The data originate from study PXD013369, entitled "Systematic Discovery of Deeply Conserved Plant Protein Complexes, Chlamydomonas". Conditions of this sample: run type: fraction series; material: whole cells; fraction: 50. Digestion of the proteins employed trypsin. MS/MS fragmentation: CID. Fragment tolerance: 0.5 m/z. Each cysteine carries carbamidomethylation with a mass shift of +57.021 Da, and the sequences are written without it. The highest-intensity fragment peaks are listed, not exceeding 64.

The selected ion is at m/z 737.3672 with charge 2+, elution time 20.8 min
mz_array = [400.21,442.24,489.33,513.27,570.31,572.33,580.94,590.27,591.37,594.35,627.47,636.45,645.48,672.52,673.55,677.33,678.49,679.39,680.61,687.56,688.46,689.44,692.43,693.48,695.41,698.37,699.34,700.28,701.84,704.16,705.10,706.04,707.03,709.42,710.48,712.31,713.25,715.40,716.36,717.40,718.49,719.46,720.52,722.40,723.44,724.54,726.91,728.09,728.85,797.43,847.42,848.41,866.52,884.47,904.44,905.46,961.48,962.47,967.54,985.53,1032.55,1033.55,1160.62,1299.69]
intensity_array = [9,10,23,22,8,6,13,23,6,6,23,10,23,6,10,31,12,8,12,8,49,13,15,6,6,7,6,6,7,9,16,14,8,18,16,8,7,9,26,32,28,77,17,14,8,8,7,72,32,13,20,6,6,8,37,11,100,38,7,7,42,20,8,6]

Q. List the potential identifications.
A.
* IAEQAGGLGSTGQER (99%)

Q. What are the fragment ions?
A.
b4: 442.24
y4: 489.33
b5: 513.27
b6: 570.31
y5-H2O: 572.33
y12²⁺: 580.94
y5: 590.27
y5 13C: 591.37
y13²⁺: 645.48
y6: 677.33
y6 13C: 678.49
y7-H2O: 716.36
b8-H2O: 722.40
b8-H2O 13C: 723.44
precursor-H2O²⁺: 728.09
b9: 797.43
y8: 847.42
y8 13C: 848.41
b10-H2O: 866.52
b10: 884.47
y9: 904.44
y9 13C: 905.46
y10: 961.48
y10 13C: 962.47
b11-H2O: 967.54
b11: 985.53
y11: 1032.55
y11 13C: 1033.55
y12: 1160.62
b14: 1299.69

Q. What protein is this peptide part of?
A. fructose-bisphosphatase (CHLRE_12g510650v5, A8IKQ0), residues 368 to 382.

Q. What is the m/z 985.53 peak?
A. The annotation at m/z 985.53 is b11, which stands for the first 11 residues (IAEQAGGLGST), charge 1+.